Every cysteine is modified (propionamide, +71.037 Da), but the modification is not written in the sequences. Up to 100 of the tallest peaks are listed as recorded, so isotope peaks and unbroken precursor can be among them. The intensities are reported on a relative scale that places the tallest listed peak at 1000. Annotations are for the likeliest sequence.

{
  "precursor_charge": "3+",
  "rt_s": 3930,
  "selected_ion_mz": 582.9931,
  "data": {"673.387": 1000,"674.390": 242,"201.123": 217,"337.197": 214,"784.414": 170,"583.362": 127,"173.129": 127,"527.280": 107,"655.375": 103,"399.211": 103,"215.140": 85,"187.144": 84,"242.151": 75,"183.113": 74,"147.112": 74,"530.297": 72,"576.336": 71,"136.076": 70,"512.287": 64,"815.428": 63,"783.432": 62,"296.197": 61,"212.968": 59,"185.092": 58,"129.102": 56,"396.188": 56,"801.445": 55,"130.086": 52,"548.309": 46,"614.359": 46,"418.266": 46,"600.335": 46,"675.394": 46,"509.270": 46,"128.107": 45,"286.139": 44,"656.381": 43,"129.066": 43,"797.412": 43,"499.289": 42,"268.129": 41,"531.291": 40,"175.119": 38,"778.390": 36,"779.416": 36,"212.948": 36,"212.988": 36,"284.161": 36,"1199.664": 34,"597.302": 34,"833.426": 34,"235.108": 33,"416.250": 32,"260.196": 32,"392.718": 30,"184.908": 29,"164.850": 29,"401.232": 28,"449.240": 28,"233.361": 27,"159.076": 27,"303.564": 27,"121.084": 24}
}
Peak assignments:
- y1-H2O, 129.10
- y1-NH3, 130.09
- y1, 147.11
- int(GT), 159.08
- a2, 173.13
- b2-H2O, 183.11
- int(PS), 185.09
- int(TL-CO), 187.14
- b2, 201.12
- int(TL), 215.14
- int(SF), 235.11
- int(LQ), 242.15
- y2, 260.20
- int(PST-H2O), 268.13
- int(PST), 286.14
- b3-H2O, 296.20
- y7^2, 337.20
- y8-NH3^2, 392.72
- y4, 418.27
- int(TLSF), 449.24
- y10-H2O^2, 499.29
- int(PSTLQ), 527.28
- b5-H2O, 530.30
- b5, 548.31
- y6, 576.34
- y12^2, 600.34
- y7-H2O, 655.38
- y7-H2O isotope, 656.38
- y7, 673.39
- y7 isotope, 674.39
- y7 2nd isotope, 675.39
- y8-H2O, 783.43
- y8-NH3, 784.41
- y8, 801.45
- b8-H2O, 815.43
- y12, 1199.66
Likeliest peptide: VTLSFPSTLQPGTGTLK [very strong, 99%]
Calculated monoisotopic mass: 1745.9564 Da
Mass error: +0.6 ppm
Protein: Aminopeptidase (NPEPPS, E1BP91)
Neutral mass: 1745.957 Da
Residues the ladder does not order: V1-T2, L3-F5, P6-L9, G12-T13, G14-T15

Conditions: Sample origin: Bos taurus. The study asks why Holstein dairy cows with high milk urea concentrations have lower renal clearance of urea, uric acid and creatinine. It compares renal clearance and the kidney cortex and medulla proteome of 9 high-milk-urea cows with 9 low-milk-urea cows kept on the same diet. Sample details: strain: German Holstein; material: kidney cortex and medulla; medium: total mixed ration, 15% crude protein. Proteins were proteolysed with trypsin. The measurements were made on Q Exactive HF.